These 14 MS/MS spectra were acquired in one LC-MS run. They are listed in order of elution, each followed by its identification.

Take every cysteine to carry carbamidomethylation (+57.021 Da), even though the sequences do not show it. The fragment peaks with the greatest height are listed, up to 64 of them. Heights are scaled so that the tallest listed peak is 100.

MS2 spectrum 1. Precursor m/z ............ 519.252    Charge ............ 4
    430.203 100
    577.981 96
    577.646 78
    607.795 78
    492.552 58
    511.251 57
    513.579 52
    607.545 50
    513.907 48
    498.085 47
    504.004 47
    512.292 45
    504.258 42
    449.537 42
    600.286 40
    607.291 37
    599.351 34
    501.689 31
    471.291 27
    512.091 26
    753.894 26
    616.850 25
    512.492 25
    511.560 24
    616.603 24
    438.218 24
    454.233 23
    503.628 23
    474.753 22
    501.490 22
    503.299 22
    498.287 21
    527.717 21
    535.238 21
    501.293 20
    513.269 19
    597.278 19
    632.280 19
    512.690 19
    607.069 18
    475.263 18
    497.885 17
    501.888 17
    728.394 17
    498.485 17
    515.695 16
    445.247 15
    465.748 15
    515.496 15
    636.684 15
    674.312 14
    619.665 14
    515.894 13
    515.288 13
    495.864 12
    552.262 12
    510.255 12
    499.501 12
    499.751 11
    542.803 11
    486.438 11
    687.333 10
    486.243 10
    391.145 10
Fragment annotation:
y5 471.291
y7 +GA 599.351
y8 +E 728.394
y9 2+ +M(ox) 438.218
b11 2+ 600.286
b12 3+ +M(ox) 449.537
b13 3+ +E 492.552
b14 3+ +G 511.560
b15 3+ +A 535.238
Top hit: RKEEEAGAEAQM(ox)EGAGKGPL 90%
Mods: oxidation on M12; From protein: Uncharacterized protein (CHLRE_09g414200v5, A8J4X1)

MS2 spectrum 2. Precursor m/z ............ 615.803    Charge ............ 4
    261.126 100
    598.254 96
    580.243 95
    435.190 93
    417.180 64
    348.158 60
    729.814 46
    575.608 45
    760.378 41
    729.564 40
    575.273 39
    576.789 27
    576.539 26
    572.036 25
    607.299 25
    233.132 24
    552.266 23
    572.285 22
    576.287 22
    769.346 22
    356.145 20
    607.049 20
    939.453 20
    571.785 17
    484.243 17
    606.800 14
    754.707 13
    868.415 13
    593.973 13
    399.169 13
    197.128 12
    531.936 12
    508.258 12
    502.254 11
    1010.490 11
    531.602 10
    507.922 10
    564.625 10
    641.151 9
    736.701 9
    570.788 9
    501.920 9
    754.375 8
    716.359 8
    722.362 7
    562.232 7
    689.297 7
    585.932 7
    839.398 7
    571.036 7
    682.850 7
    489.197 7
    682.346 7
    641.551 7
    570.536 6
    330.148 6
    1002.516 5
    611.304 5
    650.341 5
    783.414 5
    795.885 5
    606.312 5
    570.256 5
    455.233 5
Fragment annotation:
y7 769.346
y8 +V 868.415
y9 +A 939.453
y10 +A 1010.490
y16 2+ 795.885
y17 2+ +S 839.398
y22 3+ 722.362
y23 4+ +H 576.287
b8 783.414
b14 2+ 682.346
b14 3+ 455.233
b15 3+ +S 484.243
b16 3+ +A 507.922
b17 3+ +A 531.602
b18 3+ +V 564.625
b20 3+ +TR 650.341
b23 3+ +DGS 736.701
b24 3+ +A 760.378
precursor-H2O 4+ 611.304
b16 3+ 13C 508.258
b17 3+ 13C 531.936
y23 4+ 13C 576.539
y23 4+ 13C2 576.789
b14 2+ 13C 682.850
Top hit: TGHFVIGASGGKNHSAAVTRDGSAY 90%
Mods: none; From protein: Regulator of chromosome condensation (CHLRE_17g742200v5, A8JEA7)

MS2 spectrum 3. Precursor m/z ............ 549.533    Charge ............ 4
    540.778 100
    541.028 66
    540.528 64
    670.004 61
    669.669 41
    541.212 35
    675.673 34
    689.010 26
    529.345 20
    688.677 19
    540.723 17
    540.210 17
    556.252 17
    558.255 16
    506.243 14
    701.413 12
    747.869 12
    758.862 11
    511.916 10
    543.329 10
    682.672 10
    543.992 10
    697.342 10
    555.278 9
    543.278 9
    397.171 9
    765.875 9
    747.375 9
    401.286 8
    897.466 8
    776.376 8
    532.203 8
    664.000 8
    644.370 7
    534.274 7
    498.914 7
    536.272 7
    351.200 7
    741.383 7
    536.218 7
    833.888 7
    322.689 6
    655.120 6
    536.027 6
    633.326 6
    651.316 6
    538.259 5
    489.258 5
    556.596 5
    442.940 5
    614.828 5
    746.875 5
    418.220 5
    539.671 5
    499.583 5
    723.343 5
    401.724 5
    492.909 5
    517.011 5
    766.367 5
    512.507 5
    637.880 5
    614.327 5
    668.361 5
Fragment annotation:
y3 +RLL 401.286
y4 +Q 529.345
y5 +D 644.370
y5 2+ 322.689
y6 2+ +G 351.200
y7 2+ +T 401.724
y13 2+ 746.875
y18 3+ 675.673
b13 2+ 697.342
b14 2+ +T 747.869
b14 3+ 498.914
b15 2+ +G 776.376
b16 2+ +D 833.888
b19 3+ +QRL 688.677
b19 3+ 13C 689.010
y13 2+ 13C 747.375
Top hit: GIVKGTM(ox)TTTHSYTGDQRLL 90%
Mods: oxidation on M7; From protein: Glyceraldehyde-3-phosphate dehydrogenase A, chloroplastic (GAPA, P50362)

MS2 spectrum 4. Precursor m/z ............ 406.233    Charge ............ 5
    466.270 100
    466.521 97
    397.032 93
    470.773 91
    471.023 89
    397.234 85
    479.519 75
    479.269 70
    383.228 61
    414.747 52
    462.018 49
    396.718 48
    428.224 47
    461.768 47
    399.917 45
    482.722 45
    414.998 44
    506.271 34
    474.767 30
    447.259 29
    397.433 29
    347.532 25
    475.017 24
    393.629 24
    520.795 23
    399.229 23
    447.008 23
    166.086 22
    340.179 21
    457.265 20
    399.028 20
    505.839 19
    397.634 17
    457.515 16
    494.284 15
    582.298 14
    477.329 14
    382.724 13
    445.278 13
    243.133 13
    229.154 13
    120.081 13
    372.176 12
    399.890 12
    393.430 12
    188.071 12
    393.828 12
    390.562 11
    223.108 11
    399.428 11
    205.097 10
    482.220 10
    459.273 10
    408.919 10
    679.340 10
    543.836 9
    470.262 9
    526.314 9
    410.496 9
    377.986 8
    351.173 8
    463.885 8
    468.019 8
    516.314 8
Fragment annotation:
y1 +F 166.086
y8 2+ 494.284
b2 +LE 243.133
b3 +E 372.176
b8 2+ 520.795
b8 3+ 347.532
imm. F 120.081
Top hit: LEERRIKDLVKKHSEF 90%
Mods: none; From protein: Histidine kinase/HSP90-like ATPase domain-containing protein (CHLRE_09g386750v5, A8J1U1)

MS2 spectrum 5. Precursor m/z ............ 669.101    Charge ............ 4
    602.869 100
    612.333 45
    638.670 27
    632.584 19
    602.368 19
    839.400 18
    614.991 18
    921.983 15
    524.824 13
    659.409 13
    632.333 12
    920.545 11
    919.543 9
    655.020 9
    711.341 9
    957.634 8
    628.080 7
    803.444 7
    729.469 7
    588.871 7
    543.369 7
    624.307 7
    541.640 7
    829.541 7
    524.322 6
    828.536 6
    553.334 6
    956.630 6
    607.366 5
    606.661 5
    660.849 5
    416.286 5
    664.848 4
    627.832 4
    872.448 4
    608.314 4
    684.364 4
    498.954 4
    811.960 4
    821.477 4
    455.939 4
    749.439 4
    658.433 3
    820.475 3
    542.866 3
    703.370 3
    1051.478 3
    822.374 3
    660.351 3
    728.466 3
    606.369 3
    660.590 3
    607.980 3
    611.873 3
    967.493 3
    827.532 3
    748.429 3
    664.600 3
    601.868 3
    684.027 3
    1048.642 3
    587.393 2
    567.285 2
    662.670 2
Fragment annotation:
y5 567.285
y6 +G 624.307
y7 +S 711.341
y8 +Q 839.400
y10 +PD 1051.478
b12 3+ 455.939
b13 3+ +E 498.954
b14 2+ +Q 811.960
b14 3+ 541.640
b16 3+ +PD 612.333
b17 3+ +Q 655.020
b18 3+ +S 684.027
y8-NH3 822.374
b10-H2O 2+ 553.334
b14-NH3 2+ 803.444
precursor-H2O 4+ 664.600
precursor-NH3 4+ 664.848
b18 3+ 13C 684.364
Top hit: NSVARGRIIRIEEQPDQSGSGTRF 90%
Mods: none; From protein: S1 motif domain-containing protein (CHLRE_09g403182v5, A0A2K3DF59)

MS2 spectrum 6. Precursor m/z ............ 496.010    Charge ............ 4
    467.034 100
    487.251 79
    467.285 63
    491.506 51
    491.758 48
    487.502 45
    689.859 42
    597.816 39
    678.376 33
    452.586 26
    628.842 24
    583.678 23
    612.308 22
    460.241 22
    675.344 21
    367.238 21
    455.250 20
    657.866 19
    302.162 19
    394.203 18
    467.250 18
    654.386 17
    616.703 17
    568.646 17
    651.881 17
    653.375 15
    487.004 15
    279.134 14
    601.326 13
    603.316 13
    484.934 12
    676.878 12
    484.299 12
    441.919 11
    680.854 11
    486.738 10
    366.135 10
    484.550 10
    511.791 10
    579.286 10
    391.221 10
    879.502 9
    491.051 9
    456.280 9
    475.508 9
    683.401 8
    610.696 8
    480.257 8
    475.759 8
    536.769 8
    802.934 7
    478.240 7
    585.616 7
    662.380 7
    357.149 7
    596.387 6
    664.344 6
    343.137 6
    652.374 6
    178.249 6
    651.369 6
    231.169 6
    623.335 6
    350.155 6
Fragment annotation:
y6 2+ 391.221
y8 2+ +GA 455.250
y9 2+ +L 511.791
y11 2+ +GD 597.816
y13 2+ +PS 689.859
y13 3+ 460.241
b4 456.280
b5 +M(ox) 603.316
b5 2+ 302.162
b7 2+ +PS 394.203
b10 2+ +GDL 536.769
y13-H2O 2+ 680.854
precursor-H2O 4+ 491.506
precursor-NH3 4+ 491.758
Top hit: KVLDM(ox)PSGDLGAPAFRKY 90%
Mods: oxidation on M5

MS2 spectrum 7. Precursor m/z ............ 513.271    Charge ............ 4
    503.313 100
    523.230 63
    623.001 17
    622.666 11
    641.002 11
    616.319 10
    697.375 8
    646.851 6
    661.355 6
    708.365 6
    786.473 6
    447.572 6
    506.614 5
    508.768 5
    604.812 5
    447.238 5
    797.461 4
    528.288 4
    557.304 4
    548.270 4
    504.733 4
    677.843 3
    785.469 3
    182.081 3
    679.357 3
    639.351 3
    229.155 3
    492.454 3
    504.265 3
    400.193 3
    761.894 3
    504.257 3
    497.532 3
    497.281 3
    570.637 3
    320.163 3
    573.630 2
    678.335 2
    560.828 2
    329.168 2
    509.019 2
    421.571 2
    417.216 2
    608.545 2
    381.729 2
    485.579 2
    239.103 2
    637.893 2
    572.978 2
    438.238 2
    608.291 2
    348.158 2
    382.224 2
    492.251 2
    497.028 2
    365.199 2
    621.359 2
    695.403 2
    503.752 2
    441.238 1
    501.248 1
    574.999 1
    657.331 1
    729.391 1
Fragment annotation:
y8 2+ 503.313
y9 2+ +D 560.828
y11 2+ +GD 646.851
y12 2+ +T 697.375
y13 2+ +E 761.894
b3 +RNE 400.193
b4 +K 528.288
b5 +E 657.331
b5 2+ 329.168
b9 2+ 523.230
b5-H2O 2+ 320.163
precursor-H2O 4+ 508.768
precursor-NH3 4+ 509.019
Top hit: RNEKETGDDIRLSTRLF 90%
Mods: none; From protein: Golgi apparatus protein 1 (CHLRE_01g005050v5, A8JFZ2)

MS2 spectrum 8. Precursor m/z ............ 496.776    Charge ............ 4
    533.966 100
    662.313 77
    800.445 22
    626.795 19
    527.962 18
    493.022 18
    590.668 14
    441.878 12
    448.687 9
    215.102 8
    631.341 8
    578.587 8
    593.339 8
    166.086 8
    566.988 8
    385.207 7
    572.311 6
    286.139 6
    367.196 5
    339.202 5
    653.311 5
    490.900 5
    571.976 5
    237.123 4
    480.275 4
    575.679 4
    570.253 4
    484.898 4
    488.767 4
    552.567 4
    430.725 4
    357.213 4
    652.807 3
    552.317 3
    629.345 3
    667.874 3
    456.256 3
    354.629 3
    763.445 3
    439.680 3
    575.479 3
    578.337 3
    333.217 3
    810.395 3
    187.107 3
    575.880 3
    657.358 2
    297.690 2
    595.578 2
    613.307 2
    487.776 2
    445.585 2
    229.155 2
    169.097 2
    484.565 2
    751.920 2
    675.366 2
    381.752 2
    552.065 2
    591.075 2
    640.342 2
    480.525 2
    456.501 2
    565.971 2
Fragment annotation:
y6 2+ 381.752
y12 2+ 667.874
y12 3+ 445.585
y14 2+ +PA 751.920
y15 2+ +P 800.445
y15 3+ 533.966
y16 3+ +V 566.988
y17 3+ +A 590.668
b2 +VD 215.102
b3 +A 286.139
b4 +V 385.207
b4-H2O 367.196
a2 187.107
a4 357.213
Top hit: VDAVPPATAVDADRKAKFL 90%
Mods: none; From protein: VWFA domain-containing protein (CHLRE_09g401900v5, A0A2K3DCR6)

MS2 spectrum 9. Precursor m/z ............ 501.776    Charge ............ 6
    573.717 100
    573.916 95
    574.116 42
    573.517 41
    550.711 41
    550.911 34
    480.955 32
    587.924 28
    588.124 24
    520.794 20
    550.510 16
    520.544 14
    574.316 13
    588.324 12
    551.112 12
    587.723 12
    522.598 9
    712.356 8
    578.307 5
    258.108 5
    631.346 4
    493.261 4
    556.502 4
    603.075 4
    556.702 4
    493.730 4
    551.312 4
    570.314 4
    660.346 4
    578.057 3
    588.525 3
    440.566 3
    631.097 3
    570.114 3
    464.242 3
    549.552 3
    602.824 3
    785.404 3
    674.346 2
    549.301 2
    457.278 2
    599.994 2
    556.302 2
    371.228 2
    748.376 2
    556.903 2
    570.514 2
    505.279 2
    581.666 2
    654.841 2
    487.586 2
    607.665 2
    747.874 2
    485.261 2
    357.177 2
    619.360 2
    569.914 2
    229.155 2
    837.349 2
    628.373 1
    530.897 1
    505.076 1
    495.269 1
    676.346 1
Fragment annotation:
y2 +PL 229.155
y6 674.346
y11 2+ 628.373
y13 3+ +GK 480.955
b3 +AAD 258.108
b4 +V 357.177
b9 2+ 464.242
b13 2+ 676.346
b15 3+ +VD 522.598
y11-H2O 2+ 619.360
Top hit: AADVKIVDDSHISVDGKQIKIVSSRDPL 90%
Mods: none; From protein: Glyceraldehyde-3-phosphate dehydrogenase A, chloroplastic (GAPA, P50362)

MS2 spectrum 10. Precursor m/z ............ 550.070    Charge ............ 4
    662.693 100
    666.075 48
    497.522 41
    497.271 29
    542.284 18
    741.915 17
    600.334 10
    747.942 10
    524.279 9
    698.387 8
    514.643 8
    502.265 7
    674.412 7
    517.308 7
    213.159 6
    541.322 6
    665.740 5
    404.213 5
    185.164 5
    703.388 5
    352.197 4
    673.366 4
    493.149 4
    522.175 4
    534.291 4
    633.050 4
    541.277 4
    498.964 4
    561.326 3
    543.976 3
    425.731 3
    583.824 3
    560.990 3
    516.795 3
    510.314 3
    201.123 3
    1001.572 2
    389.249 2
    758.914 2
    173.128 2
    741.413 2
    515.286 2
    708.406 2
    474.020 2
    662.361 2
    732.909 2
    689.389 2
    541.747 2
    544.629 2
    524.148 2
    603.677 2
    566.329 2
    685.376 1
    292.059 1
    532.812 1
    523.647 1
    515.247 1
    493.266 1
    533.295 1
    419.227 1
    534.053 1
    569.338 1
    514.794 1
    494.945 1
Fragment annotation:
y3 +RTL 389.249
y4 +Q 517.308
y5 +W 703.388
y5 2+ 352.197
y6 2+ +F 425.731
y11 2+ 708.406
b10 2+ 569.338
b12 2+ +PL 674.412
b13 2+ +F 747.942
b13 3+ 498.964
b14 3+ +W 560.990
b15 3+ +Q 603.677
b17 3+ +RT 689.389
y5-H2O 685.376
b14 3+ 13C 561.326
Top hit: AQRAEIIQKVPLFWQRTL 90%
Mods: none; From protein: Nucleosome assembly protein (CHLRE_06g307600v5, A0A2K3DRG2)

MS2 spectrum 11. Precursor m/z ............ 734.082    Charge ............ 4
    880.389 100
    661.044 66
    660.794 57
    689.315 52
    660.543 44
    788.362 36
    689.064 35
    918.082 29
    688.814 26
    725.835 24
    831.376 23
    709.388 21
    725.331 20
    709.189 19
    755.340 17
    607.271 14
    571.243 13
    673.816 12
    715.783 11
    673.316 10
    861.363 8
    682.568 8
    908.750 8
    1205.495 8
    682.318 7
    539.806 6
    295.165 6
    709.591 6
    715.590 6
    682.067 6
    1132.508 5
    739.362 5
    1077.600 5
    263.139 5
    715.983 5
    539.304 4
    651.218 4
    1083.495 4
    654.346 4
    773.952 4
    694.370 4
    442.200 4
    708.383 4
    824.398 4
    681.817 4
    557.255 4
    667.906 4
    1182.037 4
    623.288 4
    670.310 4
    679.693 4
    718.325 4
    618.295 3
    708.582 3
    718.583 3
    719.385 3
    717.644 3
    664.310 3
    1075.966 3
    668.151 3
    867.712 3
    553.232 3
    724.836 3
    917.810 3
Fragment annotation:
y2 +LY 295.165
y3 +M(ox) 442.200
y4 +E 571.243
y5 +V 670.310
y13 2+ 725.835
b20 2+ 1075.966
b20 3+ 717.644
b21 2+ +L 1132.508
b21 3+ 755.340
b22 2+ +V 1182.037
b22 3+ 788.362
b23 3+ +E 831.376
b24 3+ +M(ox) 880.389
b25 3+ +L 918.082
y4-H2O 553.232
Top hit: DNNNQRDFHTAVAGAHSGEELVEM(ox)LY 90%
Mods: oxidation on M24; From protein: starch synthase (CHLRE_13g579582v5, A0A2K3D096)

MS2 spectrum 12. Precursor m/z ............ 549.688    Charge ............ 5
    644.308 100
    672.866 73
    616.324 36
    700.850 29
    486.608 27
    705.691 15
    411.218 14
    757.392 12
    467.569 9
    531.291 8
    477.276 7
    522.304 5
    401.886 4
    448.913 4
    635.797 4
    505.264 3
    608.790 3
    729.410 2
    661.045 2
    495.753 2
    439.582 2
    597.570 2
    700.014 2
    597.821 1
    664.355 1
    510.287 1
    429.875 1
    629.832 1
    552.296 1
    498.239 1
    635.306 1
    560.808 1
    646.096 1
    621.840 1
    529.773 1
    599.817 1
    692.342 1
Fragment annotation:
y4 531.291
y10 2+ 608.790
y11 2+ +A 644.308
y11 3+ 429.875
y12 2+ +I 700.850
y12 3+ 467.569
y13 2+ +I 757.392
y13 3+ 505.264
b8 2+ 495.753
b9 2+ +I 552.296
b10 2+ +Q 616.324
b10 3+ 411.218
b11 2+ +I 672.866
b11 3+ 448.913
b12 2+ +I 729.410
b12 3+ 486.608
b13 3+ +A 510.287
b18 3+ 705.691
y11-H2O 2+ 635.306
y11-NH3 2+ 635.797
y12-NH3 2+ 692.342
b11-NH3 2+ 664.355
Top hit: VEEPRHIEIQIIADHYGNVVHLY 90%
Mods: none; From protein: Uncharacterized protein (CHLRE_06g258700v5, A0A2K3DMK8)

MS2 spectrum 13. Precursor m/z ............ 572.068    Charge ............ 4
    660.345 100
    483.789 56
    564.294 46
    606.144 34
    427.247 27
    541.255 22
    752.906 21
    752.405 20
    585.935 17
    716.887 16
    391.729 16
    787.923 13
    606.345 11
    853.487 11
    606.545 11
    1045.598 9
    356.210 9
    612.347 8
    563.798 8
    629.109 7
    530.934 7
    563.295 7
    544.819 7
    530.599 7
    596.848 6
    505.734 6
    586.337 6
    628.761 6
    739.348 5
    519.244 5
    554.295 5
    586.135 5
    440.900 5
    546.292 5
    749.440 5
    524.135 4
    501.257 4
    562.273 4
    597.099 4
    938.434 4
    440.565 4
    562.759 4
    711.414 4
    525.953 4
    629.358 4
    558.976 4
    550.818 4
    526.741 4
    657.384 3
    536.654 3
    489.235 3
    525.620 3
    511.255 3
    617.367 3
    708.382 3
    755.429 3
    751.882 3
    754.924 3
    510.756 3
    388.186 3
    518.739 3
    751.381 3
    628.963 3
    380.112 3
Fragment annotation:
y12 2+ 660.345
y12 3+ 440.565
y13 2+ +L 716.887
y14 2+ +A 752.405
y15 2+ +A 787.923
y15 3+ 525.620
b6 612.347
b7 +V 711.414
b7 2+ 356.210
b8 2+ +A 391.729
b9 +A 853.487
b9 2+ 427.247
b10 2+ +L 483.789
y12 3+ 13C 440.900
y15 3+ 13C 525.953
y14 2+ 13C 752.906
Top hit: RAELAAVAALPDAELEKATKAF 90%
Mods: none; From protein: Alanine--tRNA ligase (CHLRE_02g143200v5, A0A2K3E3Y9)

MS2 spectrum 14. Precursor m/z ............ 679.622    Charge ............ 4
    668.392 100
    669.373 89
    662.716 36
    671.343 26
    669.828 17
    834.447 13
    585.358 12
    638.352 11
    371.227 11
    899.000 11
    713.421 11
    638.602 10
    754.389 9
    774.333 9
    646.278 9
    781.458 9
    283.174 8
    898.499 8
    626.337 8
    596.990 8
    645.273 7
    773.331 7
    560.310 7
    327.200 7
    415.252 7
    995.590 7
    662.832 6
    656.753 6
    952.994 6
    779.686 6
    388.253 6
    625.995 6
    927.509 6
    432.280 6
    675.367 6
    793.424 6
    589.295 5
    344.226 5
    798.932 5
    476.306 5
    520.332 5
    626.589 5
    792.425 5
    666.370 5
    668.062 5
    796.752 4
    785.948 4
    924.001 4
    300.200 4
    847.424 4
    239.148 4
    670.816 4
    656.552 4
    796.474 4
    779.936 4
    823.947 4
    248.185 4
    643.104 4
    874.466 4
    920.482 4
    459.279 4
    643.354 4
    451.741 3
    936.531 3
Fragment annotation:
y6 792.425
y7 +Q 920.482
y9 2+ +AK 560.310
y13 2+ 823.947
y15 3+ +AA 596.990
y20 3+ 796.752
b8 927.509
b14 2+ 798.932
b15 2+ +A 834.447
b16 2+ +K 898.499
y7-H2O 2+ 451.741
precursor-NH3 4+ 675.367
b16 2+ 13C 899.000
Top hit: TLIKNEIDAALEREAKQIERLDF 90%
Mods: none; From protein: Uncharacterized protein (CHLRE_10g430350v5, A0A2K3D9T9)

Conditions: The sample originates from Chlamydomonas reinhardtii. The digesting enzyme was chymotrypsin. Mass spectrometer: Orbitrap Fusion Lumos. Fragmentation method: CID.